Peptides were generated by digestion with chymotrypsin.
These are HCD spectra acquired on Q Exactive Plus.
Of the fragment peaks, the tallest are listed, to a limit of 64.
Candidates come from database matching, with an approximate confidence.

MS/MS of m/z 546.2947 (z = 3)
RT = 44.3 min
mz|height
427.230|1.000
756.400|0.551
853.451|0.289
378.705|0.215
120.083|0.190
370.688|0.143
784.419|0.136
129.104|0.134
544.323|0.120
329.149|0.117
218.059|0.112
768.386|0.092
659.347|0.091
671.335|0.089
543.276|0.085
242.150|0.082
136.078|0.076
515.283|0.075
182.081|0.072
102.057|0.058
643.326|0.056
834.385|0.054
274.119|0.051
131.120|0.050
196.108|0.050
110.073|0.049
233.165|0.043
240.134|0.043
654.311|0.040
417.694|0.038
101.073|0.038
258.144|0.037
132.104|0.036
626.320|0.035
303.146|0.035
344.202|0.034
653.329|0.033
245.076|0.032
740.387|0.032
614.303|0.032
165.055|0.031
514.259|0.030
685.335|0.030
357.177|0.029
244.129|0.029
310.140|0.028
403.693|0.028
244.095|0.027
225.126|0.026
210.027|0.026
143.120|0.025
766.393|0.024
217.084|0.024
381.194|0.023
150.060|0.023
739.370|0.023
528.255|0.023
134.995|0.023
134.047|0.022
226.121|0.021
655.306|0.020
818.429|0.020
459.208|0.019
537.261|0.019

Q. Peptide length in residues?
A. Residue count: 14.

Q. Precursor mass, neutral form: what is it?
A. Applying (m/z − 1.00728) × 3 yields 1635.862 Da.

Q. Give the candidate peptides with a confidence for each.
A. IQDKEGIPPDQQRL [0.99]

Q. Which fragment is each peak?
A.
- y1, 132.104
- b2-NH3, 225.126
- int(KE-H2O), 240.134
- b2, 242.150
- int(QD), 244.095
- int(DK), 244.129
- int(KE), 258.144
- int(PPD), 310.140
- b3, 357.177
- y6 2+, 378.705
- y7 2+, 427.230
- int(DQQR), 528.255
- y4, 544.323
- b6-H2O, 653.329
- b6-NH3, 654.311
- y5, 659.347
- b6, 671.335
- y6-NH3, 739.370
- y6, 756.400
- b7, 784.419
- y7, 853.451

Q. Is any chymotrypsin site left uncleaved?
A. None.

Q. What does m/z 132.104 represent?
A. m/z 132.104 is identified as y1, representing the last residue (L), charge 1+.

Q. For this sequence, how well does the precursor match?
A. m/z (calc) = 546.2933; error = +2.6 ppm.